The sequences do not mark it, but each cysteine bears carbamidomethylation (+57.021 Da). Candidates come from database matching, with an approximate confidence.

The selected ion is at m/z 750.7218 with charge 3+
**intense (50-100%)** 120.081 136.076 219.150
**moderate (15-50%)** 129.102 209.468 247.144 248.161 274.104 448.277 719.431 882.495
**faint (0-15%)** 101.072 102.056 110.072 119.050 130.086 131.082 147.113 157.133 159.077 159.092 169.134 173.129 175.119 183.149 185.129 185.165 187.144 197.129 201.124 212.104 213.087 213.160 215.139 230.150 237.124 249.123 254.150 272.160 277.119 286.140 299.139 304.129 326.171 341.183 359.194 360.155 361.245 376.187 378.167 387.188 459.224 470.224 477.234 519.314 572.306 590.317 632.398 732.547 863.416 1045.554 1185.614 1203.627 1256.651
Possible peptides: {"VFETLTGDLAGTYYSLASLTK": "almost certain"}
Explained intensity: 82% | Bonds covered: 15 of 20 | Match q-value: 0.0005 | Order not shown by the fragments: V1-F2, T6-D8, L9-A10, G11-T12
Peak assignments: Imm-E = 102.056 | Imm-F = 120.081 | y1-H2O = 129.102 | y1-NH3 = 130.086 | int TG-CO = 131.082 | Imm-Y = 136.076 | y1 = 147.113 | int LA-CO = 157.133 | int TG = 159.077 | int SL-CO = 173.129 | int LA = 185.129 | int TL-CO = 187.144 | int TL-H2O = 197.129 | int SL = 201.124 | int TL = 215.139 | a2 = 219.150 | y2-H2O = 230.150 | b2 = 247.144 | y2 = 248.161 | int FE-CO = 249.123 | int LTG-H2O = 254.150 | int LTG = 272.160 | int TGD = 274.104 | int FE = 277.119 | int GDL = 286.140 | int SLAS = 359.194 | int FET-H2O = 360.155 | y3 = 361.245 | b3 = 376.187 | int FET = 378.167 | int LTGD = 387.188 | y4 = 448.277 | b4-H2O = 459.224 | b4 = 477.234 | y5 = 519.314 | b5-H2O = 572.306 | b5 = 590.317 | y6 = 632.398 | y7 = 719.431 | b8 = 863.416 | y8 = 882.495 | y9 = 1045.554 | y11-H2O = 1185.614 | y11 = 1203.627 | y12-H2O = 1256.651

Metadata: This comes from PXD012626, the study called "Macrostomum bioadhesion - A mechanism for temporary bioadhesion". organism=Macrostomum lignano. The study identifies the proteins behind temporary adhesion in the flatworm Macrostomum lignano. Adhesive footprints from intact and tail-amputated worms, deglycosylated tail tissue, and lectin PNA pull-downs with blocked-lectin controls were analysed by LC-MS/MS after digestion with different proteases. Conditions of this sample: strain: DV1. The peptides come from proteins digested with trypsin. The instrument was Q Exactive, and the fragmentation method was HCD.